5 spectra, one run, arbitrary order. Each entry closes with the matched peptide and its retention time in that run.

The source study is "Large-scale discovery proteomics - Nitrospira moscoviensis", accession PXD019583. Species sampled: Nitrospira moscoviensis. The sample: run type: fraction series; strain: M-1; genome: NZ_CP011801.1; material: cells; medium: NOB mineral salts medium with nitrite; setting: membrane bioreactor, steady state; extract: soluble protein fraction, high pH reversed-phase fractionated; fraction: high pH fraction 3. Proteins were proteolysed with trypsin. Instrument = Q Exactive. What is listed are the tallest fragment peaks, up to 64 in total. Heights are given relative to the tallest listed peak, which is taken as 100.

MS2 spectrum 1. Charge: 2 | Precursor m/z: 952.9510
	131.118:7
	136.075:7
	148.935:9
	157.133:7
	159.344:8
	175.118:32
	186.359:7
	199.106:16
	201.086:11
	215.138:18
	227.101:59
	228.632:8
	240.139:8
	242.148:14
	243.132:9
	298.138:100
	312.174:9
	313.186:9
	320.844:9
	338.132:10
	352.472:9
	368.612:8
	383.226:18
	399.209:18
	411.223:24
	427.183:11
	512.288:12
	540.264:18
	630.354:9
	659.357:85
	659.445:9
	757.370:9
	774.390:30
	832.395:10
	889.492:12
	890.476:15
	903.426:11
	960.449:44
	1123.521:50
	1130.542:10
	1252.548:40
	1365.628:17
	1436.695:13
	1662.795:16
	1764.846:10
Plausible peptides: {"IEPEAIEYGEN(+0.98)FISHR": "confident, 99%"}
Annotation:
	131.118:7 "?"
	136.075:7 "Imm-Y"
	148.935:9 "?"
	157.133:7 "?"
	159.344:8 "?"
	175.118:32 "y1"
	186.359:7 "?"
	199.106:16 "int(EP-CO)"
	201.086:11 "int(EA)"
	215.138:18 "a2"
	227.101:59 "int(EP)"
	228.632:8 "?"
	240.139:8 "?"
	242.148:14 "?"
	243.132:9 "b2"
	298.138:100 "int(PEA)"
	312.174:9 "y2"
	313.186:9 "?"
	320.844:9 "?"
	338.132:10 "?"
	352.472:9 "?"
	368.612:8 "?"
	383.226:18 "?"
	399.209:18 "y3"
	411.223:24 "int(PEAI)"
	427.183:11 "int(EPEA)"
	512.288:12 "y4"
	540.264:18 "b5"
	630.354:9 "?"
	659.357:85 "y5"
	659.445:9 "?"
	757.370:9 "y6-NH3"
	774.390:30 "y6"
	832.395:10 "?"
	889.492:12 "?"
	890.476:15 "?"
	903.426:11 "y7"
	960.449:44 "y8"
	1123.521:50 "y9"
	1130.542:10 "?"
	1252.548:40 "y10"
	1365.628:17 "y11"
	1436.695:13 "y12"
	1662.795:16 "y14"
	1764.846:10 "?"
Eluted at 66.8 min

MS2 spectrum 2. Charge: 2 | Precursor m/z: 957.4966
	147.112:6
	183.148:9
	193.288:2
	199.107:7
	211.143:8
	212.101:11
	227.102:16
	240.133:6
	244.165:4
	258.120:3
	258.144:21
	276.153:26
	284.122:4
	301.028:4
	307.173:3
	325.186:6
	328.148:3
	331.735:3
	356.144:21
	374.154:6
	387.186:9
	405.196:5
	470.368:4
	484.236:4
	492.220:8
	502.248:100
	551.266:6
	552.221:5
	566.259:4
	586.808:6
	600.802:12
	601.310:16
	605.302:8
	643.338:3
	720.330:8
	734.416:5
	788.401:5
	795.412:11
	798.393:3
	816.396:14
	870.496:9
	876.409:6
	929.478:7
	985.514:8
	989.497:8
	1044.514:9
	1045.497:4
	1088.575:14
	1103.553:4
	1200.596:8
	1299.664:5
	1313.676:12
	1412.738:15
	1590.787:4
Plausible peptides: {"LPNPGEAHIN(+0.98)GVIVPEEK": "confident, 99%"}
Annotation:
	147.112:6 "y1"
	183.148:9 "a2"
	193.288:2 "?"
	199.107:7 "int(PE-CO)"
	211.143:8 "b2"
	212.101:11 "int(PN)"
	227.102:16 "int(PE)"
	240.133:6 "?"
	244.165:4 "?"
	258.120:3 "?"
	258.144:21 "y2-H2O"
	276.153:26 "y2"
	284.122:4 "int(PGE)"
	301.028:4 "?"
	307.173:3 "b3-H2O"
	325.186:6 "b3"
	328.148:3 "?"
	331.735:3 "?"
	356.144:21 "int(PEE)"
	374.154:6 "?"
	387.186:9 "y3-H2O"
	405.196:5 "y3"
	470.368:4 "?"
	484.236:4 "y4-H2O"
	492.220:8 "int(PGEAH)"
	502.248:100 "y4"
	551.266:6 "b11 2+"
	552.221:5 "?"
	566.259:4 "?"
	586.808:6 "?"
	600.802:12 "b12 2+"
	601.310:16 "y5"
	605.302:8 "int(PGEAHI)"
	643.338:3 "?"
	720.330:8 "?"
	734.416:5 "?"
	788.401:5 "a8"
	795.412:11 "y15 2+"
	798.393:3 "b8-H2O"
	816.396:14 "b8"
	870.496:9 "y8"
	876.409:6 "?"
	929.478:7 "b9"
	985.514:8 "y9"
	989.497:8 "?"
	1044.514:9 "b10"
	1045.497:4 "?"
	1088.575:14 "?"
	1103.553:4 "?"
	1200.596:8 "b12"
	1299.664:5 "?"
	1313.676:12 "b13"
	1412.738:15 "b14"
	1590.787:4 "?"
Eluted at 58.0 min

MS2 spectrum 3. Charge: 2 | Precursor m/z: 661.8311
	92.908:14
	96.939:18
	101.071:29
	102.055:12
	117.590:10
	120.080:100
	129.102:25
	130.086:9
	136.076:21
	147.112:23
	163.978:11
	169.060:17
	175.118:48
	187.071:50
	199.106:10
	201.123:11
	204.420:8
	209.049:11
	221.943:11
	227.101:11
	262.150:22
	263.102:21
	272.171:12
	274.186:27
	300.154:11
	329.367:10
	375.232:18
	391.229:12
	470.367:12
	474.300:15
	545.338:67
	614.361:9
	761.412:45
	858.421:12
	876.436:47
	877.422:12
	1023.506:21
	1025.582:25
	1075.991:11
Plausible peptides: {"EGLFDTN(+0.98)AVLSR": "confident, 98%"}
Annotation:
	92.908:14 "?"
	96.939:18 "?"
	101.071:29 "?"
	102.055:12 "a1"
	117.590:10 "?"
	120.080:100 "Imm-F"
	129.102:25 "?"
	130.086:9 "?"
	136.076:21 "?"
	147.112:23 "?"
	163.978:11 "?"
	169.060:17 "b2-H2O"
	175.118:48 "y1"
	187.071:50 "b2"
	199.106:10 "?"
	201.123:11 "int(LS)"
	204.420:8 "?"
	209.049:11 "?"
	221.943:11 "?"
	227.101:11 "?"
	262.150:22 "y2"
	263.102:21 "int(FD)"
	272.171:12 "?"
	274.186:27 "?"
	300.154:11 "b3"
	329.367:10 "?"
	375.232:18 "y3"
	391.229:12 "?"
	470.367:12 "?"
	474.300:15 "y4"
	545.338:67 "y5"
	614.361:9 "?"
	761.412:45 "y7"
	858.421:12 "y8-H2O"
	876.436:47 "y8"
	877.422:12 "?"
	1023.506:21 "y9"
	1025.582:25 "?"
	1075.991:11 "?"
Eluted at 67.6 min

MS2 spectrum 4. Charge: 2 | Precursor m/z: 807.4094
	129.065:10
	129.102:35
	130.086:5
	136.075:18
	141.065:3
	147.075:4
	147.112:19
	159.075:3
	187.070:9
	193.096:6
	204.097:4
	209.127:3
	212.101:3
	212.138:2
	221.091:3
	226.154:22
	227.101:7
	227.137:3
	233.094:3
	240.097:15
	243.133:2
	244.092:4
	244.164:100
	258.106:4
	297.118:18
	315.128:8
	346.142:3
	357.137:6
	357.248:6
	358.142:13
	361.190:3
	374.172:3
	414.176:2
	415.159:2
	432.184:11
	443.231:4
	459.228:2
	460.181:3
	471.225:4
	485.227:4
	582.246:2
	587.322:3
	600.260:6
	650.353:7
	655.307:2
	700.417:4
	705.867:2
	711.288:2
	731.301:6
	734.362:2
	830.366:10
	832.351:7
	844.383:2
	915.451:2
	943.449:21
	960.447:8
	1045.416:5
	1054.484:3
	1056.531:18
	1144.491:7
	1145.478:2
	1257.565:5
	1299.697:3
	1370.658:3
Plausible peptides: {"ADQPGSDKDMVLIPK": "confident, 99%"}
Annotation:
	129.065:10 "?"
	129.102:35 "y1-H2O"
	130.086:5 "y1-NH3"
	136.075:18 "?"
	141.065:3 "?"
	147.075:4 "?"
	147.112:19 "y1"
	159.075:3 "a2"
	187.070:9 "b2"
	193.096:6 "?"
	204.097:4 "?"
	209.127:3 "?"
	212.101:3 "?"
	212.138:2 "?"
	221.091:3 "?"
	226.154:22 "y2-H2O"
	227.101:7 "?"
	227.137:3 "y2-NH3"
	233.094:3 "?"
	240.097:15 "?"
	243.133:2 "?"
	244.092:4 "?"
	244.164:100 "y2"
	258.106:4 "?"
	297.118:18 "b3-H2O"
	315.128:8 "b3"
	346.142:3 "int(DMV)"
	357.137:6 "int(PGSD)"
	357.248:6 "y3"
	358.142:13 "?"
	361.190:3 "?"
	374.172:3 "?"
	414.176:2 "?"
	415.159:2 "?"
	432.184:11 "?"
	443.231:4 "?"
	459.228:2 "int(DMVL)"
	460.181:3 "?"
	471.225:4 "?"
	485.227:4 "?"
	582.246:2 "?"
	587.322:3 "?"
	600.260:6 "int(PGSDKD)"
	650.353:7 "y12 2+"
	655.307:2 "?"
	700.417:4 "?"
	705.867:2 "y13-NH3 2+"
	711.288:2 "?"
	731.301:6 "?"
	734.362:2 "b14 2+"
	830.366:10 "?"
	832.351:7 "?"
	844.383:2 "?"
	915.451:2 "?"
	943.449:21 "?"
	960.447:8 "?"
	1045.416:5 "b10"
	1054.484:3 "?"
	1056.531:18 "?"
	1144.491:7 "b11"
	1145.478:2 "?"
	1257.565:5 "b12"
	1299.697:3 "y12"
	1370.658:3 "b13"
Eluted at 42.9 min

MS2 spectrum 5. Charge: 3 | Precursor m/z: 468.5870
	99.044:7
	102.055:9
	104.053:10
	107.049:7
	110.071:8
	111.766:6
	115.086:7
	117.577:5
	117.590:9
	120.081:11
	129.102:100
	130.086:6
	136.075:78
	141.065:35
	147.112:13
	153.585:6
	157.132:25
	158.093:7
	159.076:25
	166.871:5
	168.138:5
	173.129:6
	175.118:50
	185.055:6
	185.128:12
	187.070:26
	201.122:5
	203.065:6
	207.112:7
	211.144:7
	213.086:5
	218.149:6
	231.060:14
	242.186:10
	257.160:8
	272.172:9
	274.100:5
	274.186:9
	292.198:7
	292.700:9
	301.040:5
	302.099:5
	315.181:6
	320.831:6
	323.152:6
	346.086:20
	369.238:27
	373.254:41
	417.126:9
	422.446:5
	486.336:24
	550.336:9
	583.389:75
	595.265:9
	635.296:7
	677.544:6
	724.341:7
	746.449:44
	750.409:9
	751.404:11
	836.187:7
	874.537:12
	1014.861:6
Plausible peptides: {"AN(+0.98)DDLKYPLVVR": "confident, 98%"}
Annotation:
	99.044:7 "?"
	102.055:9 "?"
	104.053:10 "?"
	107.049:7 "?"
	110.071:8 "?"
	111.766:6 "?"
	115.086:7 "?"
	117.577:5 "?"
	117.590:9 "?"
	120.081:11 "?"
	129.102:100 "?"
	130.086:6 "?"
	136.075:78 "Imm-Y"
	141.065:35 "?"
	147.112:13 "?"
	153.585:6 "?"
	157.132:25 "?"
	158.093:7 "y1-NH3"
	159.076:25 "a2"
	166.871:5 "?"
	168.138:5 "?"
	173.129:6 "?"
	175.118:50 "y1"
	185.055:6 "?"
	185.128:12 "?"
	187.070:26 "b2"
	201.122:5 "?"
	203.065:6 "int(N(+0.98)D-CO)"
	207.112:7 "?"
	211.144:7 "int(PL)"
	213.086:5 "?"
	218.149:6 "?"
	231.060:14 "int(N(+0.98)D)"
	242.186:10 "int(LK)"
	257.160:8 "y2-NH3"
	272.172:9 "?"
	274.100:5 "a3"
	274.186:9 "y2"
	292.198:7 "y5 2+"
	292.700:9 "?"
	301.040:5 "?"
	302.099:5 "b3"
	315.181:6 "?"
	320.831:6 "?"
	323.152:6 "?"
	346.086:20 "int(N(+0.98)DD)"
	369.238:27 "?"
	373.254:41 "y3"
	417.126:9 "b4"
	422.446:5 "?"
	486.336:24 "y4"
	550.336:9 "?"
	583.389:75 "y5"
	595.265:9 "?"
	635.296:7 "?"
	677.544:6 "?"
	724.341:7 "?"
	746.449:44 "y6"
	750.409:9 "?"
	751.404:11 "?"
	836.187:7 "?"
	874.537:12 "y7"
	1014.861:6 "?"
Eluted at 49.8 min